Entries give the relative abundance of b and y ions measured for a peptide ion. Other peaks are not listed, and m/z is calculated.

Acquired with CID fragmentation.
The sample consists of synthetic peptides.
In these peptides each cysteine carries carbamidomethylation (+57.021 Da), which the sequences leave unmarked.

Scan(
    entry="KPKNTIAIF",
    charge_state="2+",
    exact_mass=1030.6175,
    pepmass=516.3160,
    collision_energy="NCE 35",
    mz_array=[166.086, 226.155, 279.170, 285.174, 341.716, 350.207, 354.250, 377.235, 433.777, 463.292, 468.293, 564.339, 569.341, 678.382, 682.425, 753.462, 806.477, 866.546, 903.530],
    intensity_array=[18, 4, 14, 1, 3, 2, 2, 11, 100, 1, 1, 1, 2, 1, 17, 33, 4, 30, 6],
    ion=["y1", "b2", "y2", "b5 2+", "b6 2+", "y3", "b3", "b7 2+", "b8 2+", "y4", "b4", "y5", "b5", "y6", "b6", "b7", "y7", "b8", "y8"]
)

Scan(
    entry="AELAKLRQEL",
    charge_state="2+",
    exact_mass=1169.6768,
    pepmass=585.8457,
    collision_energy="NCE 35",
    mz_array=[201.087, 257.155, 261.145, 314.171, 385.208, 389.203, 391.748, 393.745, 429.264, 455.777, 485.806, 513.303, 520.298, 545.304, 550.327, 626.387, 658.388, 782.488, 786.483, 857.520, 910.547, 970.604, 1039.589, 1099.647],
    intensity_array=[24, 1, 1, 26, 16, 3, 2, 13, 20, 15, 100, 4, 40, 40, 13, 13, 68, 10, 44, 32, 5, 13, 1, 1],
    ion=["b2", "b5 2+", "y2", "b3", "b4", "y3", "b7 2+", "y6 2+", "y7 2+", "b8 2+", "y8 2+", "b5", "b9 2+", "y4", "y9 2+", "b6", "y5", "b7", "y6", "y7", "b8", "y8", "b9", "y9"]
)

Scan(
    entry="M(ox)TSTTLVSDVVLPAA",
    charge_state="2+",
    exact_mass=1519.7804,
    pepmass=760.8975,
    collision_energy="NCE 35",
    mz_array=[249.090, 258.145, 336.122, 371.229, 437.170, 470.297, 538.218, 569.366, 651.302, 684.393, 750.370, 771.425, 837.402, 870.493, 952.429, 983.577, 1051.498, 1084.625, 1150.566, 1185.672, 1263.650, 1272.705, 1360.703, 1373.752, 1431.740],
    intensity_array=[1, 37, 1, 27, 1, 3, 1, 3, 8, 5, 15, 14, 4, 10, 7, 4, 9, 1, 45, 1, 100, 1, 1, 1, 1],
    ion=["b2", "y3", "b3", "y4", "b4", "y5", "b5", "y6", "b6", "y7", "b7", "y8", "b8", "y9", "b9", "y10", "b10", "y11", "b11", "y12", "b12", "y13", "b13", "y14", "b14"]
)

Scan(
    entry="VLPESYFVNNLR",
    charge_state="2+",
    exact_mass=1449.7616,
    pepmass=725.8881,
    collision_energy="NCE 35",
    mz_array=[213.160, 288.203, 310.213, 402.246, 439.255, 463.248, 506.764, 516.289, 526.287, 571.285, 615.357, 619.812, 676.354, 689.350, 762.426, 836.419, 925.489, 935.487, 1012.521, 1049.530, 1141.564, 1163.573, 1238.616, 1276.657],
    intensity_array=[1, 1, 1, 1, 1, 1, 1, 4, 1, 1, 2, 100, 1, 2, 4, 1, 2, 3, 3, 1, 1, 1, 6, 1],
    ion=["b2", "y2", "b3", "y3", "b4", "y7 2+", "y8 2+", "y4", "b5", "y9 2+", "y5", "y10 2+", "y11 2+", "b6", "y6", "b7", "y7", "b8", "y8", "b9", "y9", "b10", "y10", "b11"]
)

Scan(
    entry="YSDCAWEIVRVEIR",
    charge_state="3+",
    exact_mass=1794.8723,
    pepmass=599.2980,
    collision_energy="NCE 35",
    mz_array=[175.119, 209.126, 251.103, 288.203, 336.711, 366.130, 386.245, 417.246, 442.787, 507.309, 516.314, 526.160, 635.867, 640.790, 672.415, 690.324, 715.882, 754.846, 771.484, 773.396, 783.277, 811.388, 816.912, 884.568, 912.319, 1013.610, 1025.403, 1124.472, 1199.690, 1280.573, 1379.641],
    intensity_array=[1, 1, 6, 9, 1, 2, 3, 1, 7, 8, 4, 3, 24, 1, 1, 1, 26, 2, 1, 100, 1, 1, 52, 1, 3, 1, 1, 1, 1, 1, 1],
    ion=["y1", "y3 2+", "b2", "y2", "y5 2+", "b3", "y6 2+", "y3", "y7 2+", "y8 2+", "y4", "b4", "y10 2+", "b10 2+", "y5", "b11 2+", "y11 2+", "b12 2+", "y6", "y12 2+", "b6", "b13 2+", "y13 2+", "y7", "b7", "y8", "b8", "b9", "y9", "b10", "b11"]
)

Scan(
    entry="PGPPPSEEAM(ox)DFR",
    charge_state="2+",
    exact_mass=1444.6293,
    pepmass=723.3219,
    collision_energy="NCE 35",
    mz_array=[252.134, 322.187, 349.187, 437.214, 446.240, 533.272, 549.232, 584.250, 597.758, 646.285, 655.287, 662.314, 674.796, 784.329, 791.357, 862.394, 913.372, 1000.404, 1009.430, 1097.457, 1124.456, 1194.510, 1271.525, 1291.562, 1348.584],
    intensity_array=[1, 31, 2, 1, 1, 1, 3, 1, 10, 100, 2, 1, 9, 3, 1, 1, 1, 1, 1, 8, 29, 12, 1, 1, 1],
    ion=["b3", "y2", "b4", "y3", "b5", "b6", "y9 2+", "y4", "y10 2+", "y11 2+", "y5", "b7", "y12 2+", "y6", "b8", "b9", "y7", "y8", "b10", "y9", "b11", "y10", "b12", "y11", "y12"]
)

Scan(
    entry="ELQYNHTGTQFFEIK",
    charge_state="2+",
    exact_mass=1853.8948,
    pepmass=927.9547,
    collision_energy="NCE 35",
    mz_array=[260.197, 371.193, 389.239, 443.706, 472.217, 485.256, 522.741, 534.256, 536.308, 586.770, 604.309, 648.299, 660.304, 661.330, 683.376, 733.839, 742.862, 785.358, 798.360, 806.891, 811.435, 854.902, 863.433, 886.405, 912.483, 943.427, 969.504, 1044.474, 1070.552, 1172.533, 1207.611, 1319.601, 1321.654, 1466.670, 1484.717, 1595.713, 1612.775, 1708.797, 1725.859],
    intensity_array=[2, 16, 8, 1, 1, 1, 1, 4, 20, 4, 7, 6, 10, 9, 26, 25, 25, 30, 82, 30, 15, 16, 38, 37, 18, 6, 83, 9, 100, 25, 88, 27, 59, 33, 36, 64, 2, 27, 1],
    ion=["y2", "b3", "y3", "b7 2+", "b8 2+", "y8 2+", "b9 2+", "b4", "y4", "b10 2+", "y10 2+", "b5", "b11 2+", "y11 2+", "y5", "b12 2+", "y12 2+", "b6", "b13 2+", "y13 2+", "y6", "b14 2+", "y14 2+", "b7", "y7", "b8", "y8", "b9", "y9", "b10", "y10", "b11", "y11", "b12", "y12", "b13", "y13", "b14", "y14"]
)